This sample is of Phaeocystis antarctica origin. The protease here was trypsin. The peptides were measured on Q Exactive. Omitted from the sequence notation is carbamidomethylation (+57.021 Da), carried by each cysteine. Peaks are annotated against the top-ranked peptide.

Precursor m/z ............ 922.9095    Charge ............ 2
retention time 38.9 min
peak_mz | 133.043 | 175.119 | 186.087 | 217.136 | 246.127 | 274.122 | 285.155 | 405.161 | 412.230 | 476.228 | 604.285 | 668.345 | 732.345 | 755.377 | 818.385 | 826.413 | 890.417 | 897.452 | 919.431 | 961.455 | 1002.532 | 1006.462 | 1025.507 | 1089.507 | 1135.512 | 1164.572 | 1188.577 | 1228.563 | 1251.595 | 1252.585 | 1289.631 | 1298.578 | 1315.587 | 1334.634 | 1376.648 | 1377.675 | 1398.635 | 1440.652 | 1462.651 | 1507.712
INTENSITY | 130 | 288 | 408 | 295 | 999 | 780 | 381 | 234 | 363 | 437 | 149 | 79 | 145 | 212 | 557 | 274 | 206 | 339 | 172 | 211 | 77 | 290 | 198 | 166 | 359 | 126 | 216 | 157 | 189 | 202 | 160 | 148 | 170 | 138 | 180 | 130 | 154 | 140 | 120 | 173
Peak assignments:
818.385: y7
1135.512: y10
217.136: a2
1006.462: y9
175.119: y1
919.431: y8
1298.578: y11
Candidates, best first:
  MLTNSYESTPSQEAMR, high, 90%
Precursor error: -2.0 ppm; Matched intensity: 21%; Bonds covered: 6 of 15; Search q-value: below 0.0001